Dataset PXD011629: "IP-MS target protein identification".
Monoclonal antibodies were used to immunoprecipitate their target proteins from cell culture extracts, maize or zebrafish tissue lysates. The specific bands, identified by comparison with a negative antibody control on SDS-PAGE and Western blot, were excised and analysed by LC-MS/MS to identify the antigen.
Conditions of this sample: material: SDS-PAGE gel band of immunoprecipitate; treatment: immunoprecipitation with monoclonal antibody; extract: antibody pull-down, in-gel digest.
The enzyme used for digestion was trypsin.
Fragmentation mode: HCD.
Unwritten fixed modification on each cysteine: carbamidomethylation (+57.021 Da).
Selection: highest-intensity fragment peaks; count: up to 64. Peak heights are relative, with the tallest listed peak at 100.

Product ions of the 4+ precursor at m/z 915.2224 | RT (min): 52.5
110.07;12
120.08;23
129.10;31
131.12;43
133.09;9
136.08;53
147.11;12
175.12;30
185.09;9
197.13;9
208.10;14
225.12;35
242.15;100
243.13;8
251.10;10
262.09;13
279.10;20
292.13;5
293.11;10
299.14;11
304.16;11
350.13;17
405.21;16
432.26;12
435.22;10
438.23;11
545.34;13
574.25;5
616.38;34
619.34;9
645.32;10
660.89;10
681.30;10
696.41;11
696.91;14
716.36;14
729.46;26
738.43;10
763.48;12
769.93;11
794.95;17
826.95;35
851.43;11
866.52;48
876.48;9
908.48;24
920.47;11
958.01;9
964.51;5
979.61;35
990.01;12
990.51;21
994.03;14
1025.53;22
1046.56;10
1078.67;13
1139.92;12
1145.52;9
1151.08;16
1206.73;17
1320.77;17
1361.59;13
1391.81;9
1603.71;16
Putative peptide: LQYEGIFIKDSNSLAYYNM[+15.9949]ANGAVIHLALKER
Chance of being right: 99%
Modifications: oxidation on M19 | Elemental formula: C165H257N43O49S | Mass error: -1.5 ppm | Intensity explained: 69% | Bond coverage: 21 of 31 | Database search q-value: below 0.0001 | Precursor neutral mass: 3656.860 Da
Interpreted peaks: 110.07 immonium H | 120.08 immonium F | 136.08 immonium Y | 175.12 y(1) | 225.12 b(2)-NH3 | 242.15 b(2) | 262.09 int NM[+15.9949] | 292.13 int QY | 293.11 int YE | 304.16 y(2) | 350.13 int YEG | 405.21 b(3) | 432.26 y(3) | 435.22 int SLAY | 545.34 y(4) | 574.25 b(5)-NH3 | 616.38 y(5) | 660.89 y(12)(2+) | 696.41 y(13)(2+) | 696.91 y(13)(2+) M+1 | 729.46 y(6) | 769.93 y(14)(2+) | 794.95 y(15)-CH4SO(2+) | 826.95 y(15)(2+) | 851.43 b(7) | 866.52 y(7) | 876.48 y(16)-CH4SO(2+) | 908.48 y(16)(2+) | 958.01 y(17)-CH4SO(2+) | 964.51 b(8) | 979.61 y(8) | 990.01 y(17)(2+) | 990.51 y(17)(2+) M+1 | 1025.53 y(18)(2+) | 1078.67 y(9) | 1206.73 y(11) | 1320.77 y(12) | 1391.81 y(13)